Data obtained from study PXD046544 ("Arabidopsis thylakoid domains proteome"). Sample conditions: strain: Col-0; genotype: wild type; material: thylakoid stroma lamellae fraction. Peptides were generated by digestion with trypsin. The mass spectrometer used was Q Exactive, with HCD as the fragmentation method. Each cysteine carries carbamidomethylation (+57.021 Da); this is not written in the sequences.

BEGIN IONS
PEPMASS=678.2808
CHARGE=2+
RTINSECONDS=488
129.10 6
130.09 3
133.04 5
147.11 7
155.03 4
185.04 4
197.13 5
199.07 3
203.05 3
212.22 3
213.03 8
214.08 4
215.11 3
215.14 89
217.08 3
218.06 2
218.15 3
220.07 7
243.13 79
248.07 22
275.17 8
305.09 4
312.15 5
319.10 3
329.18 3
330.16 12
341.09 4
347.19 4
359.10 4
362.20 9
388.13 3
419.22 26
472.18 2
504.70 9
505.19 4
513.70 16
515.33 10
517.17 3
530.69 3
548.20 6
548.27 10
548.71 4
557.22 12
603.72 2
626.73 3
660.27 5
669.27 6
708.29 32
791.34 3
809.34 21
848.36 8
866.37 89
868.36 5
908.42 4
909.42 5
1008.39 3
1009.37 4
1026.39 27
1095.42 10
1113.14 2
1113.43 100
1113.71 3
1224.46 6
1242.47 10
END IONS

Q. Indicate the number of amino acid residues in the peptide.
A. A total of 13 residues.

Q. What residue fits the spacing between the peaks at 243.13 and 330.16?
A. Gap of 87.03 observed, consistent with residue mass 87.03 for serine (S).

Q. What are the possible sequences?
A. LESCGTCEGSGAK
Est. probability: 0.99

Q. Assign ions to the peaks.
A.
y1-H2O	129.10
y1-NH3	130.09
imm(C(cam))	133.04
y1	147.11
ES-H2O internal	199.07
a2	215.14
ES internal	217.08
CG internal	218.06
y2	218.15
SC-CO internal	220.07
b2	243.13
SC internal	248.07
y3	275.17
SCG internal	305.09
b3-H2O	312.15
CGT internal	319.10
b3	330.16
y4	362.20
y5	419.22
b4-H2O	472.18
y10-H2O 2+	504.70
y10-NH3 2+	505.19
y10 2+	513.70
y6	548.27
y11-NH3 2+	548.71
y11 2+	557.22
prec-H2O 2+	669.27
y7	708.29
y8-H2O	791.34
y8	809.34
y9-H2O	848.36
y9	866.37
y10-H2O	1008.39
y10-NH3	1009.37
y10	1026.39
y11-H2O	1095.42
y11	1113.43
y12-H2O	1224.46
y12	1242.47

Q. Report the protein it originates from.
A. Chaperone protein dnaJ A6, chloroplastic (DJA6, Q9SJZ7), residues 221 to 233; it is shared, with other genes numbering 1.